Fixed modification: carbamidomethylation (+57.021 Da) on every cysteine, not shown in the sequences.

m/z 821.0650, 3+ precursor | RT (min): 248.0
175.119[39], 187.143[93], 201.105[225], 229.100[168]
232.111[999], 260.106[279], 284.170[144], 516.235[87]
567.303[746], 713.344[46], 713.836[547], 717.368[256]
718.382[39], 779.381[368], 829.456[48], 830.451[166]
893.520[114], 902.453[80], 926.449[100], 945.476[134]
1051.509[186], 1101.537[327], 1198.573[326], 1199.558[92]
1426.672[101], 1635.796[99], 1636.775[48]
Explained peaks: 284.170 is y2 +HK | 567.303 is y4 +PW | 779.381 is y6 +PD | 926.449 is y7 +F | 1101.537 is y18^2+ | 260.106 is b2 +CV | 516.235 is b9^2+ | 232.111 is a2
Hits: {"CVADNSLDRLMLFFPDPWHK": "high, 90%"}
Mods: only the fixed ones; Elemental formula: C112H165N29O30S2; Calculated mass: 2460.1719 Da; Explained intensity: 52%; Source protein: tRNA (guanine-N(7)-)-methyltransferase (trmB, Q88CS7); Protein positions: 130-149; Organism: Pseudomonas putida; Precursor neutral mass: 2460.173 Da

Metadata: Species: Pseudomonas putida KT2440. Sample details: strain: PaW85 (KT2440 isogenic); material: whole cells; genotype: wild type; medium: M9 glucose + casamino acids; time: mid-log phase. Protease used: trypsin. Analysis was carried out on LTQ Orbitrap XL.